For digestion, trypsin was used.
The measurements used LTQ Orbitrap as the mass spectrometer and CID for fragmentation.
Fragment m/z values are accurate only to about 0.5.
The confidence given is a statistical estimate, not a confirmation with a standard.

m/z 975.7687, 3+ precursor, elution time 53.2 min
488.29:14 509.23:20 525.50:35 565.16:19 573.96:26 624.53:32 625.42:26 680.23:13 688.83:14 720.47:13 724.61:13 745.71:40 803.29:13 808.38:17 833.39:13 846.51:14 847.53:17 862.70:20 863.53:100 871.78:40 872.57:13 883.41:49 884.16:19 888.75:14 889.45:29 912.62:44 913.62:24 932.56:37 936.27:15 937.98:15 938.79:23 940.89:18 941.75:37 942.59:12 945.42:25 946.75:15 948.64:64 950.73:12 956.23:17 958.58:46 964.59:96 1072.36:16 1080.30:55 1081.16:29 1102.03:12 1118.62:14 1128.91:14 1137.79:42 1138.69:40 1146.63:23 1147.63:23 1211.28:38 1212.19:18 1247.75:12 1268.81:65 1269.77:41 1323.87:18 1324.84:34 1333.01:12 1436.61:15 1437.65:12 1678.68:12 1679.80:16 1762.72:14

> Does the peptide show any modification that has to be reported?
Yes, the peptide bears carbamidomethylation on C7.

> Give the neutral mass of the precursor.
With 1.00728 as the proton mass, (m/z − 1.00728) × 3 = 2924.284 Da.

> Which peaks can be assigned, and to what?
y4 (488.29) | y6 +VH (724.61) | y8 +GM (912.62) | y9++ +H (525.50) | y10 +P (1146.63) | y10++ (573.96) | y11 +T (1247.75) | y12++ +E (688.83) | y13++ +I (745.71) | y14++ +D (803.29) | y15++ +H (871.78) | y16++ +E (936.27) | y18++ +C[Carbamidomethyl]Q (1080.30) | y18+++ (720.47) | y19++ +D (1137.79) | y20++ +F (1211.28) | y21++ +D (1268.81) | y22++ +Q (1333.01) | y23+++ +F (937.98) | b11 (1436.61) | b13 +IE (1678.68) | b15++ +TP (938.79) | y16+++ or y11++ (624.53) | b21+++ or y21+++ (846.51) | y8 iso1 (913.62) | b11 iso1 (1437.65)

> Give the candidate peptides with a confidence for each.
NFQDFDC[Carbamidomethyl]QEHDIETPHGMVHVTIR
Probability correct: 99%

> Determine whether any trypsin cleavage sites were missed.
The peptide contains none.

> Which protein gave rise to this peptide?
Protein NDRG3 (Ndrg3, Q9QYF9), residues 24 to 47.

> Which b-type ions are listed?
b11, b13 and b15.

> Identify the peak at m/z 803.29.
m/z 803.29, ion y14++, the last 14 residues (DIETPHGMVHVTIR), charge 2+.